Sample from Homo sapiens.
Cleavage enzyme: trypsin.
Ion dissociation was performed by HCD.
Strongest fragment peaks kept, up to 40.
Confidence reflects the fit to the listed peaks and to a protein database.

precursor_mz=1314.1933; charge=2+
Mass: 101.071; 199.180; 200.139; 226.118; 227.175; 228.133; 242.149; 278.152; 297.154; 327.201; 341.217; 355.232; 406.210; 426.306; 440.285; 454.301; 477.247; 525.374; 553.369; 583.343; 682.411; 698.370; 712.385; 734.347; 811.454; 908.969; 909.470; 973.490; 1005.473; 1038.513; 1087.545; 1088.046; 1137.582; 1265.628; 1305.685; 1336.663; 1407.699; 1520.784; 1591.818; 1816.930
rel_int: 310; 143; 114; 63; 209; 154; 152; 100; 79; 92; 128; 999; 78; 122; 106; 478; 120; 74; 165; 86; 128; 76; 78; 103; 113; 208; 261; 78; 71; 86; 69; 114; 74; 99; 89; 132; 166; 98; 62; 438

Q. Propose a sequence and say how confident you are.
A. LLQVVEEPQALAAFLRDEQAQMK
Probability: 99%
Runners-up: -

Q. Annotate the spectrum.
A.
278.15: y2
406.21: y3
477.25: y4
734.35: y6
1005.47: y8
1265.63: y10
1336.66: y11
1407.70: y12
1520.78: y13
1591.82: y14
1816.93: y16
908.97: y16++
973.49: y17++
1087.55: y19++
227.18: b2
355.23: b3
454.30: b4
553.37: b5
682.41: b6
811.45: b7
199.18: a2
426.31: a4
525.37: a5
1305.69: prec-NH3++
200.14: internal-QV-CO
226.12: internal-PQ
228.13: internal-QV
242.15: internal-LQ
297.15: internal-PQA
327.20: internal-QVV
341.22: internal-LQV
440.29: internal-LQVV
101.07: immonium Q
909.47: y16++ isotope
1088.05: y19++ isotope

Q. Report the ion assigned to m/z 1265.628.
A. The peak at m/z 1265.628 comes from y10, that is, the last 10 residues (FLRDEQAQMK), charge 1+.

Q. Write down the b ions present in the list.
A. b2, b3, b4, b5, b6 and b7.